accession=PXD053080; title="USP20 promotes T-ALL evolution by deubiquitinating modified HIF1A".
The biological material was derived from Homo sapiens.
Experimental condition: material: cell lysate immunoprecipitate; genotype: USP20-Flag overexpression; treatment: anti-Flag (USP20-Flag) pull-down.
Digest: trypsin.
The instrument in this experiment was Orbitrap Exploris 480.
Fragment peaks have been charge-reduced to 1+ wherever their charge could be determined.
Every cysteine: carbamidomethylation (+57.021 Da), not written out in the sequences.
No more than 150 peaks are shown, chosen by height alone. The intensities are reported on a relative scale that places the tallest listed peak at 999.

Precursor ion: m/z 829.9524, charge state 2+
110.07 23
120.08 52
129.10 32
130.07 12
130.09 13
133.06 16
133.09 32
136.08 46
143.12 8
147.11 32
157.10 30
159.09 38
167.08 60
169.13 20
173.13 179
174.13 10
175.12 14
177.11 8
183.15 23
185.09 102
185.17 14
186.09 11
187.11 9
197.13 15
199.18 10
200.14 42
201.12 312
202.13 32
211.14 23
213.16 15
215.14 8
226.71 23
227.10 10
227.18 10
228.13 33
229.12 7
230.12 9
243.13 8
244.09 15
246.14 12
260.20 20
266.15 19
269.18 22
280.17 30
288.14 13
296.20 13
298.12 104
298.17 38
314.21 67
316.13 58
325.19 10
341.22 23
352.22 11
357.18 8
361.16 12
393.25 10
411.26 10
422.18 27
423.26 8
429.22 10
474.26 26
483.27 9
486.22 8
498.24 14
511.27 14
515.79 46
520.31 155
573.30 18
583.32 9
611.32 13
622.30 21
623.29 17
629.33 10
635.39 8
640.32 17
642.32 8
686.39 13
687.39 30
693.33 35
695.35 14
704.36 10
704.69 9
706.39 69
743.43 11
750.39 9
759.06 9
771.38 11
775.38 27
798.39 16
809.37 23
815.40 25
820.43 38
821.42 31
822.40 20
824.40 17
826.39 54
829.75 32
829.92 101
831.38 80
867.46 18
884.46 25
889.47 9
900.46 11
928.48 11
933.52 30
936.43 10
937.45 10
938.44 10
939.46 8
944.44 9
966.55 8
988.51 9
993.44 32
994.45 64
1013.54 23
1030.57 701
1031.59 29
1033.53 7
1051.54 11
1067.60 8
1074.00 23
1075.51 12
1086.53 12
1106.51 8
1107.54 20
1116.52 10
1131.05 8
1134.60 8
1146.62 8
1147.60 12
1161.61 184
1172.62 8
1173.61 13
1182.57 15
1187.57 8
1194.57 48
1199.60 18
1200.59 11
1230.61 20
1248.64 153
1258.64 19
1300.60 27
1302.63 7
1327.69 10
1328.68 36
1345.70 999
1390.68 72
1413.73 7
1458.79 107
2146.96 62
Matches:
#1 SLLPSMPLNWPYLK - confident
Modifications: none
Formula: C80H123N17O19S
Monoisotopic mass: 1657.8902 Da
Share of listed intensity explained: 67%
Bond coverage: 11 of 13
Protein: Wolframin (WFS1, O76024)
Termini: one end was not made by the enzyme
Interpreted peaks: 129.10 y(1)-H2O | 130.09 y(1)-NH3 | 136.08 imm(Y) | 147.11 y(1) | 157.10 int PS-CO | 159.09 imm(W) | 167.08 int PS-H2O | 173.13 a(2) | 174.13 a(2) 13C | 183.15 int LP-CO | 185.09 int PS | 186.09 int PS 13C | 199.18 int LL-CO | 200.14 int LN-CO | 201.12 b(2) | 202.13 b(2) 13C | 211.14 int LP | 227.18 int LL | 228.13 int LN | 260.20 y(2) | 280.17 int LPS-H2O | 296.20 b(3)-H2O | 298.12 int PSM-H2O | 298.17 int LPS | 314.21 b(3) | 316.13 int PSM | 325.19 int PLN | 393.25 b(4)-H2O | 411.26 b(4) | 429.22 int LPSM | 511.27 int PLNW | 515.79 y(8) 2+ | 520.31 y(4) | 611.32 b(6)-H2O | 629.33 b(6) | 706.39 y(5) | 771.38 int PLNWPY | 820.43 y(6) | 933.52 y(7) | 1013.54 y(8)-NH3 | 1030.57 y(8) | 1161.61 y(9) | 1248.64 y(10) | 1327.69 y(11)-H2O | 1328.68 y(11)-NH3 | 1345.70 y(11) | 1458.79 y(12)